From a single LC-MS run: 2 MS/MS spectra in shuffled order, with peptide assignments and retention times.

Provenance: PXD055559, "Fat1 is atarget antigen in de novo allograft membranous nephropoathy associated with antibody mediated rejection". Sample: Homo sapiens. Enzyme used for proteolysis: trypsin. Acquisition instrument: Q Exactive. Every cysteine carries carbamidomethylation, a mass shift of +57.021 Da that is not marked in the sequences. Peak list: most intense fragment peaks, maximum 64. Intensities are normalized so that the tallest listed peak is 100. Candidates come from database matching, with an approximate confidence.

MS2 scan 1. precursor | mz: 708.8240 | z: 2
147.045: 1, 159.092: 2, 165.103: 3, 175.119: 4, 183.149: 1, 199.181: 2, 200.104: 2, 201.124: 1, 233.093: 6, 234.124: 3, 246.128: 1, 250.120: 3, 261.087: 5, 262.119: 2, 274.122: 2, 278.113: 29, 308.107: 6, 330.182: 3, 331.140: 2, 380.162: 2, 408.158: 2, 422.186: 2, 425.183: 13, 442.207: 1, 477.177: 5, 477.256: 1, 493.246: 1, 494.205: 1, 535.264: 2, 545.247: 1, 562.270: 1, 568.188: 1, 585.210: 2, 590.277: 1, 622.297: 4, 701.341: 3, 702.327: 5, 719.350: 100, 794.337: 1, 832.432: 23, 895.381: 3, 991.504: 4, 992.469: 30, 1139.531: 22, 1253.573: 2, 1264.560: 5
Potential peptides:
- YNFCLPSLSCR, confident, 99%
Peak annotations: 175.119 is y1; 422.186 is y3; 535.264 is y4; 622.297 is y5; 719.350 is y6; 832.432 is y7; 992.469 is y8; 1139.531 is y9; 1253.573 is y10; 278.113 is b2; 425.183 is b3; 585.210 is b4; 701.341 is y6-18; 702.327 is y6-17; 261.087 is b2-17; 408.158 is b3-17; 568.188 is b4-17; 250.120 is a2; 201.124 is internal SL; 234.124 is internal NF-28; 246.128 is internal CL-28; 262.119 is internal NF; 274.122 is internal CL; 308.107 is internal FC
RT (min): 65.2

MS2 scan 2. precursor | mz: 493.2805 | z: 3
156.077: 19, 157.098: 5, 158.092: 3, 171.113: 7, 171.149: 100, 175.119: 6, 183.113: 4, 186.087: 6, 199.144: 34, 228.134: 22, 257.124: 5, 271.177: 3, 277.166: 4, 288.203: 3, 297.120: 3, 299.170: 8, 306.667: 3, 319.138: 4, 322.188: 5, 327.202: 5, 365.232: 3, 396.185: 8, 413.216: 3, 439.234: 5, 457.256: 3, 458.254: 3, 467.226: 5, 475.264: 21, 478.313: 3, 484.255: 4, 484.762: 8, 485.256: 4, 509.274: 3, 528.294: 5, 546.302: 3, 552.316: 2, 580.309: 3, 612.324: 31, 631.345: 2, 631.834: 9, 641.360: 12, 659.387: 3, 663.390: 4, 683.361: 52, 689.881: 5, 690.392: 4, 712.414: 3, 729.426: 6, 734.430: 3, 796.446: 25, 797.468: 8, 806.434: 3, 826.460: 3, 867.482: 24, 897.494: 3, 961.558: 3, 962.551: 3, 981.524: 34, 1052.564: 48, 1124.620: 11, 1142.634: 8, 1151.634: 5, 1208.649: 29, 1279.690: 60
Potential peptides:
- VVAGVANALAHK(me2)YH, fairly confident, 90%
Peak annotations: 156.077 is y1; 319.138 is y2; 475.264 is y3; 612.324 is y4; 306.667 is y4^2+; 683.361 is y5; 796.446 is y6; 867.482 is y7; 981.524 is y8; 1052.564 is y9; 1151.634 is y10; 1208.649 is y11; 1279.690 is y12; 689.881 is y13^2+; 199.144 is b2; 327.202 is b4; 457.256 is y3-18; 631.834 is y12-17^2+; 171.149 is a2; 157.098 is internal GV; 158.092 is internal AN-28; 171.113 is internal VA; 186.087 is internal AN; 228.134 is internal VAG; 257.124 is internal ANA; 299.170 is internal NAL; 322.188 is internal LAH; 365.232 is internal AHK(me2); 478.313 is internal LAHK(me2); 528.294 is internal AHK(me2)Y
RT (min): 34.2